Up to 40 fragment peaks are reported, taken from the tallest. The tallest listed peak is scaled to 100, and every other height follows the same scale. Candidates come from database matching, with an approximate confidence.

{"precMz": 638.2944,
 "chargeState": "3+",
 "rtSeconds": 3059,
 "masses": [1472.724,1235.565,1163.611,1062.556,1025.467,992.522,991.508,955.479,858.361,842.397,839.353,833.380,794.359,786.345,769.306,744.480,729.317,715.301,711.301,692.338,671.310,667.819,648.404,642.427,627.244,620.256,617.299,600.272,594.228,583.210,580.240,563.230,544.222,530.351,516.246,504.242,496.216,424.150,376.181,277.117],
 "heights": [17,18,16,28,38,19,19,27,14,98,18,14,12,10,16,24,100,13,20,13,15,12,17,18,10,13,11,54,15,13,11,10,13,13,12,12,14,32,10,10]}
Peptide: FEM[+15.9949]VGYNTLLESHNDK
Confidence: 0.99
Formula: C83H125N21O29S
Precursor mass error: -3.1 ppm
Stretches of unproven order: F1-E2, V4-G5, Y6-T8, S12-H13, N14-K16
Peak labels:
277.12	b2
376.18	y3
424.15	b3
496.22	y4-NH3
516.25	b5-CH4SO
580.24	b5
600.27	y5
711.30	y6-H2O
729.32	y6
842.40	y7
955.48	y8

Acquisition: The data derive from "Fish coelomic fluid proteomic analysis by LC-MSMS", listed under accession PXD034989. The digesting enzyme was trypsin. Mass spectrometer used: timsTOF Pro.